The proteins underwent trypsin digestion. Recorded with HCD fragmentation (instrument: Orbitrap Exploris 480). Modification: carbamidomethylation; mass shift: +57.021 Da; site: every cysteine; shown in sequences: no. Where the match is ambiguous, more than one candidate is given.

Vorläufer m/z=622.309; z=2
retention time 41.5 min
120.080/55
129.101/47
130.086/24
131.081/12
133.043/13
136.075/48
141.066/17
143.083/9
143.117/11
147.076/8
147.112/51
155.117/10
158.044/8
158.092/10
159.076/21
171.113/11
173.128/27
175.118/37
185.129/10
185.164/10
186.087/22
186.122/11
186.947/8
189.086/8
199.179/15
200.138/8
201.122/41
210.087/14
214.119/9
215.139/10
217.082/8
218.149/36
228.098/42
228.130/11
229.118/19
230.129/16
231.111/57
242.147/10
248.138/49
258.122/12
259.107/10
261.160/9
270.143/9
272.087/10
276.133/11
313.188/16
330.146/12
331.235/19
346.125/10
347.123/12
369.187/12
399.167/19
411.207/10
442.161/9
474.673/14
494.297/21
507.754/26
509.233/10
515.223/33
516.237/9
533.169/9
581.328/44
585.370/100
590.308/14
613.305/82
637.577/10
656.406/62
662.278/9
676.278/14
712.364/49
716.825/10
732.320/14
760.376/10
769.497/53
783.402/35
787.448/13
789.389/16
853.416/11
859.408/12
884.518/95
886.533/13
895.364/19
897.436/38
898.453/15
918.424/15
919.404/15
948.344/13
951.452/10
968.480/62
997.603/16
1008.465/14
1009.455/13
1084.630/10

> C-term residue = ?
Lysine, i.e. K.

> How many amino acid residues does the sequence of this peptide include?
Peptide length = 11 residues.

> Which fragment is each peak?
| m/z | ion |
|---|---|
| 120.080 | F immonium |
| 129.101 | y1-H2O |
| 130.086 | y1-NH3 |
| 136.075 | Y immonium |
| 147.112 | y1 |
| 200.138 | y2-H2O |
| 201.122 | y2-NH3 |
| 218.149 | y2 |
| 248.138 | a2 |
| 258.122 | b2-H2O |
| 259.107 | b2-NH3 |
| 276.133 | b2 |
| 330.146 | b3-NH3 |
| 331.235 | y3 |
| 494.297 | y4 |
| 515.223 | b5-NH3 |
| 581.328 | y5 |
| 613.305 | p-H2O 2+ |
| 712.364 | y6 |
| 732.320 | b7-H2O |
| 783.402 | y7 |
| 895.364 | b8-H2O |
| 897.436 | y8 |
| 951.452 | y9-NH3 |
| 968.480 | y9 |
| 1008.465 | b9-H2O |
| 1009.455 | b9-NH3 |

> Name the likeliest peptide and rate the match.
QFANAMSYLAK
Probability correct: 99%

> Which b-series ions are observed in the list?
b2.